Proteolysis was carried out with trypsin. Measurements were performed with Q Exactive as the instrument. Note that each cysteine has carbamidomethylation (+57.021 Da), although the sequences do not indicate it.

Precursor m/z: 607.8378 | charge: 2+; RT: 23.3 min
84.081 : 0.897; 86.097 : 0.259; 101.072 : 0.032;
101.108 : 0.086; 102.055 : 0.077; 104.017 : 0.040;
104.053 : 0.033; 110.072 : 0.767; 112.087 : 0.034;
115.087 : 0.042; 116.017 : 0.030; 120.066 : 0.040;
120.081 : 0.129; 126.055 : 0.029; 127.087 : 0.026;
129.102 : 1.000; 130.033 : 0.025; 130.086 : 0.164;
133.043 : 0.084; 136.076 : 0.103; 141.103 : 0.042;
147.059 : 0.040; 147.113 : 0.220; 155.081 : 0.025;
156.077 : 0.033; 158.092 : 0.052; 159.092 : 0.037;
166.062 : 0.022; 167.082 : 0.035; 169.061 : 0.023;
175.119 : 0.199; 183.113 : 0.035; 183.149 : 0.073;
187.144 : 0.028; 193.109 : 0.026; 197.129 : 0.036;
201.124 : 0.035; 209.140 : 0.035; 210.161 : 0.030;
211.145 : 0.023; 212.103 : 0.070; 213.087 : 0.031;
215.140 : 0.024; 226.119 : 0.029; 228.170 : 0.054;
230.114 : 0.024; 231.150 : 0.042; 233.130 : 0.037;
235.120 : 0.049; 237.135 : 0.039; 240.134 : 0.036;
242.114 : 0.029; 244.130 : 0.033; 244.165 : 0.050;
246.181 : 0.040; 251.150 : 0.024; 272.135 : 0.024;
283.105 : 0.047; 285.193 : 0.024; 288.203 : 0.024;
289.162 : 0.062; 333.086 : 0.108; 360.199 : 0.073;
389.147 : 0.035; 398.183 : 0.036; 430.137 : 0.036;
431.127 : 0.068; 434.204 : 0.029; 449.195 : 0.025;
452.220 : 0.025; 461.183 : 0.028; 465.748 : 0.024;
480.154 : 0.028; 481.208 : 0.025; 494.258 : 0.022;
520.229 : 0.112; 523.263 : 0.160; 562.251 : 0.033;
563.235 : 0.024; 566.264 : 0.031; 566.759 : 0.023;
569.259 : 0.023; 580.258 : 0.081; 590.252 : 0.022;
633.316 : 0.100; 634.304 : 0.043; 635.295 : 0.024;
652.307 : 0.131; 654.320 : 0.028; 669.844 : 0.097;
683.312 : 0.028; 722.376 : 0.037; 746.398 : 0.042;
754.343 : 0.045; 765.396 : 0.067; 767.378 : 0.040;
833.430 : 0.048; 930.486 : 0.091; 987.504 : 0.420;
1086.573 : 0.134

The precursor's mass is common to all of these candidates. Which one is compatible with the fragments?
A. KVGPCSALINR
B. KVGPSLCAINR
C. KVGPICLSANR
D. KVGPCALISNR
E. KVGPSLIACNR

Best fit: E

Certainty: 0.99
Interpreted peaks: 84.081 imm K-NH3, 987.504 y9, 86.097 imm L/I, 175.119 y1, 1086.573 y10, 520.229 y4, 633.316 y5, 930.486 y8, 101.108 a1, 133.043 imm C(cam), 289.162 y2, 228.170 b2, 158.092 y1-NH3, 833.430 y7, 746.398 y6, 112.087 imm R-NH3, 210.161 b2-H2O, 242.114 internal GPS, 449.195 y3, 285.193 b3, 272.135 y2-NH3, 465.748 y8++, 211.145 b2-NH3, 494.258 y9++